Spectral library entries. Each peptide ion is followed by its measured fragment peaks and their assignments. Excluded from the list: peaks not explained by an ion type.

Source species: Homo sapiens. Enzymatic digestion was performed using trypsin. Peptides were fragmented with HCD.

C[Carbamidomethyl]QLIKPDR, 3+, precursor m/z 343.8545
133.043	181	a1
175.118	528	y1
194.103	178	y3++
214.153	23	internal-QL-CO
242.148	49	internal-QL
242.186	19	internal-IK
249.636	71	y4-NH3++
258.148	117	y4++
272.069	55	b2-NH3
289.095	278	b2
290.145	103	y2
314.691	30	y5++
370.170	48	y3-NH3
384.168	21	b3-H2O
385.154	57	b3-NH3
387.197	999	y3
402.178	231	b3
426.748	229	y7-NH3++
515.292	227	y4
628.370	86	y5
Match confidence: 0.99

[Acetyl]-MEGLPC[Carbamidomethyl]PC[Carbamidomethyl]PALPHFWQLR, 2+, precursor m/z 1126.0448
120.081	53	immonium F
169.098	40	internal-PA
174.058	103	b1
175.119	130	y1
183.149	68	internal-LP-CO
185.128	55	internal-AL
187.071	143	internal-EG
211.144	87	internal-LP
230.095	239	internal-PC[Carbamidomethyl]-CO
258.090	545	internal-PC[Carbamidomethyl]
303.101	289	b2
360.122	999	b3
416.261	60	y3
426.180	104	internal-PC[Carbamidomethyl]PA
473.206	123	b4
515.174	180	internal-PC[Carbamidomethyl]PC[Carbamidomethyl]
539.264	117	internal-PC[Carbamidomethyl]PAL
602.341	98	y4
632.851	82	y10++
683.262	102	internal-PC[Carbamidomethyl]PC[Carbamidomethyl]PA
749.412	83	y5
761.392	248	y12++
841.406	56	y13++
886.470	50	y6
889.930	281	y14++
966.498	47	y7-NH3
983.521	812	y7
1096.607	94	y8
1264.695	363	y10
1424.729	56	y11
1521.779	339	y12
1681.818	53	y13
1778.861	280	y14
Match confidence: 0.90

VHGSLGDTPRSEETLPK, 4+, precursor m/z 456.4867
102.055	89	immonium E
110.071	104	immonium H
129.102	195	y1-H2O
130.086	42	y1-NH3
147.112	173	y1
195.086	39	internal-HG
226.154	120	y2-H2O
237.134	330	b2
244.165	999	y2
294.154	50	b3
353.190	31	a4
357.248	34	y3
363.174	99	b4-H2O
381.187	241	b4
384.190	30	b8++
452.228	32	precursor-NH3++++
458.298	37	y4
466.272	34	a5
494.270	155	b5
519.781	39	y9-H2O++
528.785	557	y9++
551.292	139	b6
579.306	166	y10++
599.274	32	internal-PRSEE
636.819	104	y11++
656.327	143	y12-H2O++
665.331	183	y12++
666.322	247	b7
700.325	48	internal-PRSEET
785.406	98	y7-H2O
Match confidence: 0.99

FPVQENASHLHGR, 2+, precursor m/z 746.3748
120.081	331	immonium F
175.119	540	y1
217.134	441	a2
223.155	260	internal-HL-CO
225.099	312	internal-SH
228.134	190	internal-VQ
232.141	412	y2
245.129	595	b2
251.150	403	internal-HL
325.188	194	internal-PVQ
369.199	511	y3
482.285	368	y4
566.276	359	y10-NH3++
574.781	175	y10++
601.298	176	b5
619.343	284	y5
624.321	294	y11++
664.334	232	y12-NH3++
672.844	999	y12++
706.380	347	y6
715.337	173	b6
737.865	516	precursor-NH3++
777.411	255	y7
891.460	516	y8
1020.497	713	y9
1131.539	258	y10-NH3
1148.558	884	y10
1247.627	563	y11
Match confidence: 0.99